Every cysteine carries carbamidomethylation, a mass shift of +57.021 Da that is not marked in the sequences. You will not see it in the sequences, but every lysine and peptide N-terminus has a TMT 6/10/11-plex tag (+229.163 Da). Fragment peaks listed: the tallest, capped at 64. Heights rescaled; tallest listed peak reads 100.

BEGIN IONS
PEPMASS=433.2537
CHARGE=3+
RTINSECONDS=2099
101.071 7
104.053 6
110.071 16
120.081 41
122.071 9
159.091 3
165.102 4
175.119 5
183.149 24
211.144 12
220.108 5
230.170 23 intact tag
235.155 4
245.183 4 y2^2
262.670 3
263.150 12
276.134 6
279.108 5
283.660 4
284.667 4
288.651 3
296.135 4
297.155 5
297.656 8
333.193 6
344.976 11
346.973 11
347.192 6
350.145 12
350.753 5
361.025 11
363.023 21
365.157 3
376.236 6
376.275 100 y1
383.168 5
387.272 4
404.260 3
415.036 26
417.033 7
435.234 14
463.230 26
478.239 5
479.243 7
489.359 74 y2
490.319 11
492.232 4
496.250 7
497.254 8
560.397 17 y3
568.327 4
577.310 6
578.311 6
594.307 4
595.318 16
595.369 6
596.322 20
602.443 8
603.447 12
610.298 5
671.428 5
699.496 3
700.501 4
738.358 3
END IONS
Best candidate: SEEYALK
Confidence in the match: 0.80
Other candidates: something else 0.20
Neutral mass: 1296.739 Da

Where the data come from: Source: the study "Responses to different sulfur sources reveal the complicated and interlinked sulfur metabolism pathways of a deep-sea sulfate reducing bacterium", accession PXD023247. Sampled organism(s): Oceanidesulfovibrio marinus. Cleavage enzyme: trypsin. The fragmentation method was HCD, and the measurements were made on Q Exactive Plus.